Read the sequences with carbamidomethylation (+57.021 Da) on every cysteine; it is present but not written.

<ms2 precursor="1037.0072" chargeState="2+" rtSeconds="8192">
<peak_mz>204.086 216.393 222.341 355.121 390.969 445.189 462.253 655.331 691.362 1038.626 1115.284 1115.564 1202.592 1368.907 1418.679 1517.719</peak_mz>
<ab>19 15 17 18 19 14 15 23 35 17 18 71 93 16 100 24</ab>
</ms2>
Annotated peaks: 462.253: y4, 691.362: y6 +TQ, 1115.564: y10, 1202.592: y11 +S, 1418.679: y13 +SE, 1517.719: y14 +V, 655.331: b6
Possible identities: {"IAQENVSESPNNVTQSLDK": 0.90}
Calculated monoisotopic mass: 2072.0022 Da | Share of listed intensity explained: 70% | Bond coverage: 6 of 18 | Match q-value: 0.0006 | Source protein: 3',5'-cyclic-AMP phosphodiesterase (TRIADDRAFT_54830, B3RT43) | Measured neutral mass: 2072.000 Da | Residues the ladder does not order: I1-N5, S7-E8, P10-V13, T14-Q15, S16-K19

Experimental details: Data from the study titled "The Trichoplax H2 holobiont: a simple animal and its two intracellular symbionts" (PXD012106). Organism(s): Trichoplax sp. H2. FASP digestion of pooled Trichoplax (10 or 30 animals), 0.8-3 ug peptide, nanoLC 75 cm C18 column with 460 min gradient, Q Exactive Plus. Sample details: material: whole animals. Enzyme: trypsin. The fragmentation method was HCD.